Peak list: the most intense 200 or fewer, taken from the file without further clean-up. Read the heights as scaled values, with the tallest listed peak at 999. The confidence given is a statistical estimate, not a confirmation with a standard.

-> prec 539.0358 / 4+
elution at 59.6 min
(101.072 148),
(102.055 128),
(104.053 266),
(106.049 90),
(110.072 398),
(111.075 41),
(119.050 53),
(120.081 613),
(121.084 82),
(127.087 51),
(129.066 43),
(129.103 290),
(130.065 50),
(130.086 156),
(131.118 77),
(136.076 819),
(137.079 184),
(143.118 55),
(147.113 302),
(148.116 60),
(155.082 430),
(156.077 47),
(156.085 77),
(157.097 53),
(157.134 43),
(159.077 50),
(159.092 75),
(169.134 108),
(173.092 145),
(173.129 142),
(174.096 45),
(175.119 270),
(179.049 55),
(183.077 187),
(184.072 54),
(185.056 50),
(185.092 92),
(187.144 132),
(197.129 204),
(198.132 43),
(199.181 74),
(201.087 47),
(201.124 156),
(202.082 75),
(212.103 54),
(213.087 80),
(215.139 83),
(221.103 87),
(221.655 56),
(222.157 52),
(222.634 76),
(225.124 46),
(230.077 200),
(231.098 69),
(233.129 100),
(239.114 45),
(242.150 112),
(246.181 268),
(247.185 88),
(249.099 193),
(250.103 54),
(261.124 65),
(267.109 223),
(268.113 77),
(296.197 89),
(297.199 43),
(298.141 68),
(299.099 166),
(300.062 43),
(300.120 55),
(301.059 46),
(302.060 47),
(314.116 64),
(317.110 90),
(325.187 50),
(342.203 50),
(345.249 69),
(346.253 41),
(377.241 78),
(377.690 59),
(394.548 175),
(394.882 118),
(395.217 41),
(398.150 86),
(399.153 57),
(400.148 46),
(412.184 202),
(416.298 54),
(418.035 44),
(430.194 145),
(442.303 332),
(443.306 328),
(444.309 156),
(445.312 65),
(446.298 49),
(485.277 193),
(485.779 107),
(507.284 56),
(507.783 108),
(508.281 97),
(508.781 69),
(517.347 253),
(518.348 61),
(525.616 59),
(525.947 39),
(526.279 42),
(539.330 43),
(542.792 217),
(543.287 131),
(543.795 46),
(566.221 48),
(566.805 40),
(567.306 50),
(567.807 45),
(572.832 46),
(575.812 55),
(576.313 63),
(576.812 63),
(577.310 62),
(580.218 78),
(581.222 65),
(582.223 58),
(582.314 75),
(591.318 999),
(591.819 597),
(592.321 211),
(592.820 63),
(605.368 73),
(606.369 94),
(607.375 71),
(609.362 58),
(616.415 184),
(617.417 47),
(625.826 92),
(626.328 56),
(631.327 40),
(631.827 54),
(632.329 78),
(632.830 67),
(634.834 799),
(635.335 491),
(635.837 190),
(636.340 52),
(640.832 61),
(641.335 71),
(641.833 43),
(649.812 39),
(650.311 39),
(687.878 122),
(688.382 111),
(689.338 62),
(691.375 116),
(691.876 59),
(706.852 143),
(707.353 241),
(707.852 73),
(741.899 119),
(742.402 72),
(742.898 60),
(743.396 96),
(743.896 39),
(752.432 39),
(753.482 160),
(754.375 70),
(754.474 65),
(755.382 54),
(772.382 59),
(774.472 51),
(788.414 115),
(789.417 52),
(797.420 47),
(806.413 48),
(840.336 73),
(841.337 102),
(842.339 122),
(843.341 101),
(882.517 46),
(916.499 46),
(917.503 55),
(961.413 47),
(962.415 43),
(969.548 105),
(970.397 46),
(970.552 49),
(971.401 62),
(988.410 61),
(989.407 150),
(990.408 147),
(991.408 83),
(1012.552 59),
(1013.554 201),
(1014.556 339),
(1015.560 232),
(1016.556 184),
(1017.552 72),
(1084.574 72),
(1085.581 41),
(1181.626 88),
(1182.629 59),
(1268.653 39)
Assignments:
- y1, 175.12
- y3, 416.30
- y4, 517.35
- y5, 616.42
- y6(2+), 377.24
- y7, 882.52
- y8, 969.55
- y8(2+), 485.28
- y9, 1084.57
- y9(2+), 542.79
- y10, 1181.63
- y10(2+), 591.32
- y10(3+), 394.55
- y11, 1268.65
- y11(2+), 634.83
- y12(2+), 691.38
- y13(2+), 741.90
- b2, 230.08
- b3, 317.11
- b4, 430.19
- b7, 772.38
- y10-18(2+), 582.31
- y11-18(2+), 625.83
- y14-17(2+), 797.42
- b3-18, 299.10
- b4-18, 412.18
- b7-18, 754.38
- a2, 202.08
- internal-SPD, 300.12
- internal-VTLK, 442.30
- internal-PDSEH, 566.22
- imm(Q), 101.07
- imm(E), 102.06
- imm(H), 110.07
- imm(H) 13C, 111.08
- y10(3+) 13C, 394.88
- y10(3+) 13C2, 395.22
- y8(2+) 13C, 485.78
- y4 13C, 518.35
- y10(2+) 13C, 591.82
- y10(2+) 13C2, 592.32
- y10(2+) 13C3, 592.82
- y5 13C, 617.42
- y11-18(2+) 13C, 626.33
- y11(2+) 13C, 635.34
- y11(2+) 13C2, 635.84
- y11(2+) 13C3, 636.34
- y12(2+) 13C, 691.88
- y13(2+) 13C, 742.40
- y13(2+) 13C2, 742.90
- y13(2+) 13C3, 743.40
- b7-18 13C, 755.38
- y8 13C, 970.55
- y9 13C, 1085.58
- y10 13C, 1182.63
Ranked matches: {"NDSLLQTLSPDSEHVTLKR": "secure"}
Modified residues: none; Theoretical neutral mass: 2152.1124 Da; Precursor mass error: +0.8 ppm; Bond coverage: 15 of 18; Source protein: A-kinase anchor protein 9 (AKAP9, Q99996); Protein's organism: Homo sapiens; Measured neutral mass: 2152.114 Da

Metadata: The origin of the sample is Homo sapiens. Sample conditions: material: kidney tissue; method: LC-MS/MS, Q Exactive HF. The proteins had been digested by trypsin. Note that fragmentation was by HCD.